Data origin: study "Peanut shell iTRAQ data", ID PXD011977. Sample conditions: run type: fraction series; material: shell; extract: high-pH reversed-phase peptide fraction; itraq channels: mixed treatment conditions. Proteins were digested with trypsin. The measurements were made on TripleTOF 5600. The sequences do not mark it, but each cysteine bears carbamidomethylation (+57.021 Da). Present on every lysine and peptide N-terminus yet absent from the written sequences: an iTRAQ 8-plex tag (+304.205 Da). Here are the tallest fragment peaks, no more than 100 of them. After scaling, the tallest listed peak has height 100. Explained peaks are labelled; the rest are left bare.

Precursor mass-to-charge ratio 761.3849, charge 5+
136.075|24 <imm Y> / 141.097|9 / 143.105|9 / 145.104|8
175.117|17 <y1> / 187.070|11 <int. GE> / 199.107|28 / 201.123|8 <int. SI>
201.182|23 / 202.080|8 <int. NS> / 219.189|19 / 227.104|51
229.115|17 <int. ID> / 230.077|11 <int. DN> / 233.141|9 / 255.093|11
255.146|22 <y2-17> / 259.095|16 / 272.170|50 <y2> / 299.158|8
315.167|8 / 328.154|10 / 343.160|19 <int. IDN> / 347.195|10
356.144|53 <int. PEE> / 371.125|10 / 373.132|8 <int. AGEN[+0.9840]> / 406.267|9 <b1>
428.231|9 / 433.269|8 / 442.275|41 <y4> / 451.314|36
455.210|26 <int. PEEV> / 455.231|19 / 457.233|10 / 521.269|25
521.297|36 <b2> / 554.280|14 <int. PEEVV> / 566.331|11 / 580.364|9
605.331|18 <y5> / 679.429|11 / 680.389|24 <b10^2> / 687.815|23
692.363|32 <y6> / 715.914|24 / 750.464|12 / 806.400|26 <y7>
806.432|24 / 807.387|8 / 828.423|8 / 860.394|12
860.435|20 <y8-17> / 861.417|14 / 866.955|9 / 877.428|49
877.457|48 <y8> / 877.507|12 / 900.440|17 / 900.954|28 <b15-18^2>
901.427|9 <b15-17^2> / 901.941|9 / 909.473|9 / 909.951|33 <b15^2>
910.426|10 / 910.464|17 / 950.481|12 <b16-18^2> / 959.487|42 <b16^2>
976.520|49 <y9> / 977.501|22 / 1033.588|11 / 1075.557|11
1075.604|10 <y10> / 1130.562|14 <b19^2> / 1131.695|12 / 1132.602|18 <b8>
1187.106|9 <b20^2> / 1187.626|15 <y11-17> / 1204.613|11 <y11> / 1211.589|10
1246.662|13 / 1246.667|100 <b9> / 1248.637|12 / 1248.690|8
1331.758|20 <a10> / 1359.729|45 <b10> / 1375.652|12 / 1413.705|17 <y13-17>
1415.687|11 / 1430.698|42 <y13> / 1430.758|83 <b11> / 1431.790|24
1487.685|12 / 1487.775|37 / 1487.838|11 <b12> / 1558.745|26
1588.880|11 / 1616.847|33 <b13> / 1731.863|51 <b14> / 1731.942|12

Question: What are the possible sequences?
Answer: TDSRPSIANLAGEN[+0.9840]SVIDNLPEEVVANSYGLPR (95%)

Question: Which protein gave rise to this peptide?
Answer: Arachin Arah3 isoform (B5TYU1), residues 471 to 503 (not unique: other genes encoding it, 1).

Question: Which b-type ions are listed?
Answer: b1, b2, b8, b9, b10, b11, b12, b13, b14, b15, b16, b19 and b20.

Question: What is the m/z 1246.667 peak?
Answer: At m/z 1246.667 the ion is b9, which denotes the first 9 residues (TDSRPSIAN), charge 1+.